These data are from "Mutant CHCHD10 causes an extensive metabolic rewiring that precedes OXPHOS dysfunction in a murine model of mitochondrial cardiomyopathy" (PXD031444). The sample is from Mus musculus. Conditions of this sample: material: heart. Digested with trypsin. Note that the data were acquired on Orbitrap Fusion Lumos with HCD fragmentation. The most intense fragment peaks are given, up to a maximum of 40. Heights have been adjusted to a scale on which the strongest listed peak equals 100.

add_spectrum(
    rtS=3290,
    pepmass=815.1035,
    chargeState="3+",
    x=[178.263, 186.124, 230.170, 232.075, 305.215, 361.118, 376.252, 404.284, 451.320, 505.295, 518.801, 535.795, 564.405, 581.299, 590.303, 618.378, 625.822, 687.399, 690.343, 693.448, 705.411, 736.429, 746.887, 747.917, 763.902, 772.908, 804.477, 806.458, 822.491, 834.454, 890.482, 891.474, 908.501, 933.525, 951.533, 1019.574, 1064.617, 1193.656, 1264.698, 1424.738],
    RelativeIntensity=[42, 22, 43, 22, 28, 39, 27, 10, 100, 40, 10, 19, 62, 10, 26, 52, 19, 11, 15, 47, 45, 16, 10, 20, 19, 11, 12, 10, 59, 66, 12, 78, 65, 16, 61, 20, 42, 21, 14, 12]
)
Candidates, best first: {"AELSEGK[TMTpro]C[Carbamidomethyl]AELEEELK[TMTpro]": 0.99}
Modified residues: a TMTpro tag on K7, carbamidomethylation on C8 and a TMTpro tag on K16
Calculated monoisotopic mass: 2442.2809 Da
Precursor mass error: +3.2 ppm
Matched intensity: 51%
Backbone bonds with an ion: 9 of 15
Precursor neutral mass: 2442.289 Da
Residues whose order the peaks leave open: A1-K7
Identified fragments: 451.32 [y1], 564.41 [y2], 693.45 [y3], 822.49 [y4], 951.53 [y5], 1064.62 [y6], 1193.66 [y7], 1264.70 [y8], 1424.74 [y9], 1019.57 [b7], 590.30 [b8++], 625.82 [b9++], 690.34 [b10++], 746.89 [b11++], 804.48 [y4-H2O], 933.53 [y5-H2O], 581.30 [b8-H2O++], 232.08 [int. C[Carbamidomethyl]A], 361.12 [int. C[Carbamidomethyl]AE], 305.22 [cleaved tag]